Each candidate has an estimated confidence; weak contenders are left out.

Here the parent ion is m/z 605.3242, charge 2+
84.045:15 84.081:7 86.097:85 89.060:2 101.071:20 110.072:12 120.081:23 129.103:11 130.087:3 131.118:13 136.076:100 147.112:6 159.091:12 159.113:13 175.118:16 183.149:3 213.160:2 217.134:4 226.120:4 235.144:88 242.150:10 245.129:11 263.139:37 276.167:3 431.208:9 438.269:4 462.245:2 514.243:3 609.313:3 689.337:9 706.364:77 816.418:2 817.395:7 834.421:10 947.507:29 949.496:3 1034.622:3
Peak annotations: 175.118 is y(1) +R; 276.167 is y(2) +T; 462.245 is y(3) +W; 609.313 is y(4) +F; 706.364 is y(5) +P; 834.421 is y(6) +Q; 947.507 is y(7) +L; 263.139 is b(2) +YV; 689.337 is y(5)-NH3; 816.418 is y(6)-H2O; 817.395 is y(6)-NH3; 245.129 is b(2)-H2O; 235.144 is a(2); 213.160 is internal VL; 226.120 is internal QP; 242.150 is internal LQ; 431.208 is internal PFW; 438.269 is internal VLQP; 84.045 is Imm-Q-NH3; 86.097 is Imm-L/I; 101.071 is Imm-Q; 120.081 is Imm-F; 136.076 is Imm-Y; 159.091 is Imm-W
Candidate peptides:
1) YVLQPFWTR, probability 99%
Monoisotopic mass: 1208.6342 Da; Precursor mass error: -0.3 ppm

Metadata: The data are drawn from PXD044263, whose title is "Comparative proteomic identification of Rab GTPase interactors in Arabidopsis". In terms of species, the sample is from Arabidopsis thaliana. Sample details: strain: Col-0; material: roots; treatment: naphthyl acetic acid; dose: 5 µM; time: 3 days after treatment (17 days growth); medium: 0.3x Murashige and Skoog, 1% sucrose, liquid; extract: anti-GFP co-immunoprecipitation of crosslinked microsomes. Digestion protease: trypsin. What were the spectra measured on? Q Exactive.